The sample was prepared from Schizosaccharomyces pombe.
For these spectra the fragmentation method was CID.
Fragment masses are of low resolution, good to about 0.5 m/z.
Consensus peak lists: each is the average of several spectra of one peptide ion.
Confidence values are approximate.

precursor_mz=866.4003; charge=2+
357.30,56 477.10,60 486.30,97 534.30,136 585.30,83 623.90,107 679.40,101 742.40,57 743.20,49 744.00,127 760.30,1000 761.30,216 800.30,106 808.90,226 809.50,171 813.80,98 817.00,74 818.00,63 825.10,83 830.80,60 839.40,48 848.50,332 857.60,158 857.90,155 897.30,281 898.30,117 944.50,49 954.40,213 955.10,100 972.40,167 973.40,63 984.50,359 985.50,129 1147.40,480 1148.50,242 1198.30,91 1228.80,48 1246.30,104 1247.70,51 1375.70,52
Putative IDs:
  DLQEVYSHPEGSAGSR [high, 99%]
Elemental formula: C72H110N22O28 | Theoretical neutral mass: 1730.7860 Da | Explained intensity: 75% | Bond coverage: 9 of 15 | Protein match: Vacuolar transporter chaperone complex subunit 2 (vtc2, O13718) | Organism: Schizosaccharomyces pombe
Marked peaks: 357.30 = b3 | 477.10 = y5 | 486.30 = b4 | 534.30 = y6 | 585.30 = b5 | 623.90 = y12²⁺ | 679.40 = y13-H2O²⁺ | 742.40 = y8-H2O | 760.30 = y8 | 761.30 = y8+i | 808.90 = y15²⁺ | 857.60 = precursor-H2O²⁺ | 897.30 = y9 | 898.30 = y9+i | 944.50 = a8 | 954.40 = b8-H2O | 972.40 = b8 | 973.40 = b8+i | 984.50 = y10 | 985.50 = y10+i | 1147.40 = y11 | 1148.50 = y11+i | 1198.30 = b10 | 1246.30 = y12 | 1375.70 = y13